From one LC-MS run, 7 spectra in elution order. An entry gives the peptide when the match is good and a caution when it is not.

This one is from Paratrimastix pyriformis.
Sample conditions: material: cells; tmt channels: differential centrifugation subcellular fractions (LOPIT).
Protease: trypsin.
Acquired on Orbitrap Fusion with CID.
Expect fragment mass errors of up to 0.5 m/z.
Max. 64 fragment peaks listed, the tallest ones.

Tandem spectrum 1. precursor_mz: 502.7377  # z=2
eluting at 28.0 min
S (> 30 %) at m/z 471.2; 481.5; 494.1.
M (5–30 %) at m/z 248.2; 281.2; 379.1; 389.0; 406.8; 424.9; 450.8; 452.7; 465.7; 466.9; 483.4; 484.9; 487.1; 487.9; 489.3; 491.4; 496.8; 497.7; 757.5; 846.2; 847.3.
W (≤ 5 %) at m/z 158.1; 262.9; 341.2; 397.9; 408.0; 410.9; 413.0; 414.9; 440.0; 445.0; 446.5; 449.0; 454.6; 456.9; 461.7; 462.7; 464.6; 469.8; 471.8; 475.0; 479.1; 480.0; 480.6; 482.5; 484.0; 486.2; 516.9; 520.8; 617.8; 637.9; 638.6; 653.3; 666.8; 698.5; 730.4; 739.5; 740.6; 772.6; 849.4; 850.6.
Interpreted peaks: -
Possible sequences: unknown

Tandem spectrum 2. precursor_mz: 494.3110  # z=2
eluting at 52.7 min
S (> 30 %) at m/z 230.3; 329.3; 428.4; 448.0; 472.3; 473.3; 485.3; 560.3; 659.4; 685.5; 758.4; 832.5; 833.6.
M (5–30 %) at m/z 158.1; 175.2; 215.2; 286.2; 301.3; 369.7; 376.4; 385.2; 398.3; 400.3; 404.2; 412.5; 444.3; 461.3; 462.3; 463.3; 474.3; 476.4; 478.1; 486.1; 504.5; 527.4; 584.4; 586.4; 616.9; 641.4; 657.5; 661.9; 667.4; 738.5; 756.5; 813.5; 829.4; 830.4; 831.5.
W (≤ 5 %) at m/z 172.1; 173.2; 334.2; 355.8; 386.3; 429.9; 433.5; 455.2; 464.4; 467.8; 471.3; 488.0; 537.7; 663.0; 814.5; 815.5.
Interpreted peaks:
- 175.2: y1
- 404.2: y4
- 461.3: y5
- 560.3: y6
- 659.4: y7
- 329.3: b1
- 428.4: b2
- 527.4: b3
- 584.4: b4
- 685.5: b5
- 756.5: b6
- 813.5: b7
- 158.1: y1-NH3
- 215.2: y2-NH3
- 286.2: y3-NH3
- 444.3: y5-NH3
- 641.4: y7-H2O
- 667.4: b5-H2O
- 738.5: b6-H2O
- 301.3: a1
- 400.3: a2
- 657.5: a5
- 485.3: precursor-H2O++
- 814.5: b7 isotope
Possible sequences: {"(tmt)-VVVGTAGR": 0.98}
Explained intensity: 52% | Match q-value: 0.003 | Protein match: Mitotic checkpoint protein BUB3.1 (PAPYR_1510, A0ABQ8UUT2) | Location: 146-153

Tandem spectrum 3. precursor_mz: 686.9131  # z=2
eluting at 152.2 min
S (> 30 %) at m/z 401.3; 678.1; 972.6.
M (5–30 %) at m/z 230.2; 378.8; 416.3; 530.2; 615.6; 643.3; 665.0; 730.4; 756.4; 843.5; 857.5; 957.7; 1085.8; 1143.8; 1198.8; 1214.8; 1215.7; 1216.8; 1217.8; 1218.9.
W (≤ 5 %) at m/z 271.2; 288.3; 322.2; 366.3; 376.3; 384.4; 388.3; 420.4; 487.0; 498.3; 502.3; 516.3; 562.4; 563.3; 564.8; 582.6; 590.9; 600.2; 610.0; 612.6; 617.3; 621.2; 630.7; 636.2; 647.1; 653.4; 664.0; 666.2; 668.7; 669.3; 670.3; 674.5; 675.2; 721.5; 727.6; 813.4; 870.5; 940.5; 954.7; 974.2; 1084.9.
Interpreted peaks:
- 288.3: y2
- 401.3: y3
- 516.3: y4
- 617.3: y5
- 730.4: y6
- 843.5: y7
- 957.7: y8
- 416.3: b1
- 530.2: b2
- 643.3: b3
- 756.4: b4
- 857.5: b5
- 972.6: b6
- 1085.8: b7
- 1198.8: b8
- 271.2: y2-NH3
- 498.3: y4-H2O
- 940.5: y8-NH3
- 388.3: a1
- 502.3: a2
- 678.1: precursor-H2O++
Possible sequences: {"(tmt)-WNILTDLIR": 0.99}
Explained intensity: 65% | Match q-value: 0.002 | Protein match: non-specific serine/threonine protein kinase (PAPYR_11233, A0ABQ8U487) | Location: 377-385

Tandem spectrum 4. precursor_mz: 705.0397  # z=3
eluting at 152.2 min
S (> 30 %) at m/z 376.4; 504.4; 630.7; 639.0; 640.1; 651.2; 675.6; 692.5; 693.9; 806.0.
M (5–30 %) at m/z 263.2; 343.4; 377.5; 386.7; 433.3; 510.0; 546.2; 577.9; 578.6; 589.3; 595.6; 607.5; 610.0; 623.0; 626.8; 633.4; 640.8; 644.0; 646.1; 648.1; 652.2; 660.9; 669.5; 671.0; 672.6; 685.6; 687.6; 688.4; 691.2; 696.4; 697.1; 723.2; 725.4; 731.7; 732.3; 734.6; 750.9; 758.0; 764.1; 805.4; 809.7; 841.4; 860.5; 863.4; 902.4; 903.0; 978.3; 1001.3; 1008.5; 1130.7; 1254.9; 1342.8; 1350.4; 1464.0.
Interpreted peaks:
- 376.4: y1
- 504.4: y2
- 651.2: y3
- 764.1: y11++
- 343.4: b1
- 510.0: b7++
- 640.1: b9++
- 675.6: b10++
- 732.3: b11++
- 805.4: b12++
- 633.4: y3-H2O
- 630.7: b9-H2O++
- 860.5: b13-H2O++
- 652.2: y3 isotope
Possible sequences: {"(tmt)-LPFDDSNMEALFQK(tmt)": 0.85}
Explained intensity: 34% | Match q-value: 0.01 | Protein match: non-specific serine/threonine protein kinase (PAPYR_9406, A0ABQ8UE45) | Location: 248-261

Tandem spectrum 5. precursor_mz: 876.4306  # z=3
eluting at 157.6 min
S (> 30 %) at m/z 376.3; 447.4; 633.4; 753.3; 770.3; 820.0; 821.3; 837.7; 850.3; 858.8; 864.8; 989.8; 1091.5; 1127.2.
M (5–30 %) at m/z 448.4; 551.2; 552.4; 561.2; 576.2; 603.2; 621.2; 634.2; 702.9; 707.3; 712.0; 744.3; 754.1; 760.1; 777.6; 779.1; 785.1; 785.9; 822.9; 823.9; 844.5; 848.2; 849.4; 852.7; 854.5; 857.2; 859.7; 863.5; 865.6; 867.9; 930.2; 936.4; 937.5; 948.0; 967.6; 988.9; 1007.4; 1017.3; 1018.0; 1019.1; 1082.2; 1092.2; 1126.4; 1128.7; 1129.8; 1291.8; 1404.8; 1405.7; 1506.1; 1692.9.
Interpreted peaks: -
Possible sequences: unidentified

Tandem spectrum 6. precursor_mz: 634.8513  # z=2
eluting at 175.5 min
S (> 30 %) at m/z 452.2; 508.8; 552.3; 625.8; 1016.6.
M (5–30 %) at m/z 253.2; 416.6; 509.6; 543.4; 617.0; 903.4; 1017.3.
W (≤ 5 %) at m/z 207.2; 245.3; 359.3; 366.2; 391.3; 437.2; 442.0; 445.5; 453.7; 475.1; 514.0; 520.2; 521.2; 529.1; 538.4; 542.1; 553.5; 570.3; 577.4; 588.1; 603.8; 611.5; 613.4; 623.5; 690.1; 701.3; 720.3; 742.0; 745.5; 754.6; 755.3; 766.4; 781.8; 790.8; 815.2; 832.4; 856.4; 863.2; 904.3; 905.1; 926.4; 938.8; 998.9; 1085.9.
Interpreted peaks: -
Possible sequences: not identified

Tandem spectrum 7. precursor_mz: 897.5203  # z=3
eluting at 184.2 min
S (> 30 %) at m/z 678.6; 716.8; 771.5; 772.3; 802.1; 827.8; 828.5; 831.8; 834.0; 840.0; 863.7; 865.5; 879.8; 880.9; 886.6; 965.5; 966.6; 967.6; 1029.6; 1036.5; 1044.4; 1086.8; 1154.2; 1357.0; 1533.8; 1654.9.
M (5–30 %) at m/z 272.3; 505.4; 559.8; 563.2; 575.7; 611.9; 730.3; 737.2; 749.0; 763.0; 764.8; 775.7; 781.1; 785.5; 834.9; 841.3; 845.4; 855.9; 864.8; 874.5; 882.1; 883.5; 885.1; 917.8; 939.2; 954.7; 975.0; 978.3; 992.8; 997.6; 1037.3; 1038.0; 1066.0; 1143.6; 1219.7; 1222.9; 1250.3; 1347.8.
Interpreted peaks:
- 965.5: y9
- 1036.5: y10
- 831.8: y16++
- 1029.6: b9
- 678.6: b13++
- 771.5: b14++
- 1654.9: b15
- 827.8: b15++
- 863.7: b16++
- 272.3: b3++ or y2
- 1066.0: y22-NH3++ or y22-H2O++
- 966.6: y9 isotope
Possible sequences: {"(tmt)-LLSTGAGSLPSAAWLAPLAAEVLPR": 0.90}
Explained intensity: 29% | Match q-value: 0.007 | Protein match: Telomere length regulation protein TEL2 (PAPYR_10663, A0ABQ8U834) | Location: 158-182